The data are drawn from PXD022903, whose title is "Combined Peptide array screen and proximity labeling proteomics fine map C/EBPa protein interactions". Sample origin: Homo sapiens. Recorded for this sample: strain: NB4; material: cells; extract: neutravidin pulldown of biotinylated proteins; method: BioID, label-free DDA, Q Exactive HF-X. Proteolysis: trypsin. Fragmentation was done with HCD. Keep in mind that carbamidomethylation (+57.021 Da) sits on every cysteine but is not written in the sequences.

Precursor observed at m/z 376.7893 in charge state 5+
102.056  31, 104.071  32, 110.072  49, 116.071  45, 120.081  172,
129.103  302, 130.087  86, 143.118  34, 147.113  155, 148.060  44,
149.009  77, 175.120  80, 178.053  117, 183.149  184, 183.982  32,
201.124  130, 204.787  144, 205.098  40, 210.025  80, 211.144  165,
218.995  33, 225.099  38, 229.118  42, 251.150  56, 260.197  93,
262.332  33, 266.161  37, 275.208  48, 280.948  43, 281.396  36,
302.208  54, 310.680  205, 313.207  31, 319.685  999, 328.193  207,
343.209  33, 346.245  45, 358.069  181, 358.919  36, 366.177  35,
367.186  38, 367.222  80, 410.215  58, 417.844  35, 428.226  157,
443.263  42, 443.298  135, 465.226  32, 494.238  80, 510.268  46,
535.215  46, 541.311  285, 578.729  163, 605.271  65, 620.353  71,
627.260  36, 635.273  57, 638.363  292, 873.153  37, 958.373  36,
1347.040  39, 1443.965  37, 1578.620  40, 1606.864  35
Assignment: LSHDAESEREDPAPAKK
Probability correct: 0.90
Mods: none | Chemical formula: C78H126N24O30 | Mass error: +1.6 ppm | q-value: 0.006 | Neutral mass: 1878.910 Da
Fragment annotation: 147.113 y1+ | 275.208 y2+ | 346.245 y3+ | 443.298 y4+ | 201.124 b2+ | 635.273 b11++ | 129.103 y1-H2O+ | 130.087 y1-NH3+ | 102.056 E immonium | 110.072 H immonium